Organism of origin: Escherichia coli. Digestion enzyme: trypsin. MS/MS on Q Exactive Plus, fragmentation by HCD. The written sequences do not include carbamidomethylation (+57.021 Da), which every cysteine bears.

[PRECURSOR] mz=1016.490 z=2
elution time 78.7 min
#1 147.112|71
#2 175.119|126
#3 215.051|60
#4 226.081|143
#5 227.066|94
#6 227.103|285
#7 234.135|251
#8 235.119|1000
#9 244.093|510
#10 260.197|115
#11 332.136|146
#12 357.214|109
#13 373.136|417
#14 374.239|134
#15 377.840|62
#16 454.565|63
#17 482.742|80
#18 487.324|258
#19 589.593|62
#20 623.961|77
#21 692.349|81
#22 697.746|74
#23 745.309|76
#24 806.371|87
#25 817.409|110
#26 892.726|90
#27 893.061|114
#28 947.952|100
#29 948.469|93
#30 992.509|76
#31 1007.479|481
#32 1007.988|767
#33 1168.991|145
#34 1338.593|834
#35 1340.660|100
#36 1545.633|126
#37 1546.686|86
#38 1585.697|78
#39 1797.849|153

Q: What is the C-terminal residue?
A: Lysine (K).

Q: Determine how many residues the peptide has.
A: Its length is 17 residues.

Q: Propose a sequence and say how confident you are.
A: HPDTQLNYANEFDLNIK
Conf.: almost certain

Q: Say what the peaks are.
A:
mz,ion
147.11,y(1)
226.08,internal NE-H2O
235.12,b(2)
244.09,internal NE
260.20,y(2)
332.14,b(3)-H2O
357.21,y(3)-NH3
374.24,y(3)
487.32,y(4)
692.35,b(6)
806.37,b(7)
947.95,y(16)^2+
992.51,y(8)
1007.48,precursor-H2O^2+
1007.99,precursor-NH3^2+
1340.66,y(11)
1545.63,b(13)
1797.85,y(15)

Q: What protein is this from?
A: Protease 7 (ompT, P58603), residues 121 to 137.

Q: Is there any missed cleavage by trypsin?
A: There are none.

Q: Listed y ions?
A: y1, y2, y3, y4, y8, y11, y15 and y16.